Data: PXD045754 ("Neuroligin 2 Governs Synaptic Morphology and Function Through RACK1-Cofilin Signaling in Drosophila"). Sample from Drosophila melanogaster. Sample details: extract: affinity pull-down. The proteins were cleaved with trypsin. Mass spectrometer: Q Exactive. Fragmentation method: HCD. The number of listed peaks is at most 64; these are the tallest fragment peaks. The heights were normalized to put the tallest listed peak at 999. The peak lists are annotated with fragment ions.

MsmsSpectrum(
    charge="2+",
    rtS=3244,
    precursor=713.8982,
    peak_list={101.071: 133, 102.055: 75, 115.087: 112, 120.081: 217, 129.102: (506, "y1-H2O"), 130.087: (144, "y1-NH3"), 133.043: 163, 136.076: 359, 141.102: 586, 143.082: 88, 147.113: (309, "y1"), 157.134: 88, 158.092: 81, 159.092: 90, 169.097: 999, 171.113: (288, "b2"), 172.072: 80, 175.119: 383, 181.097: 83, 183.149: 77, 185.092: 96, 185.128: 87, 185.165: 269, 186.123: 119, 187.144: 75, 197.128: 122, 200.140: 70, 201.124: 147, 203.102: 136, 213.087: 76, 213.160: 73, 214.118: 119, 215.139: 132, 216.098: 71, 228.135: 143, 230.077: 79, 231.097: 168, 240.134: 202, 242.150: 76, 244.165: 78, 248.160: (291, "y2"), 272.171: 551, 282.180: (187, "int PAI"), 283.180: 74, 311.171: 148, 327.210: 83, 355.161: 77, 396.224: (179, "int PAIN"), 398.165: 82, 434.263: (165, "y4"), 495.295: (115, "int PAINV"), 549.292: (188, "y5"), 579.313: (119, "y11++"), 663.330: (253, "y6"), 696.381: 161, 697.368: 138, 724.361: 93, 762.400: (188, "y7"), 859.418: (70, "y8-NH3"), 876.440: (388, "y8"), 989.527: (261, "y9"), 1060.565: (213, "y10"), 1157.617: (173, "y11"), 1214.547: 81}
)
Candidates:
* LGVPAINVNDSVTK (prob. 99%)
Formula: C62H107N17O21 | Monoisotopic mass: 1425.7827 Da | Precursor mass error: -0.6 ppm | Share of listed intensity explained: 35% | Cleavages seen: 11 of 13 | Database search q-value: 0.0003 | Protein: Adenosylhomocysteinase (Ahcy, Q27580) | Neutral mass: 1425.782 Da | Residues the ladder does not order: L1-G2, S11-V12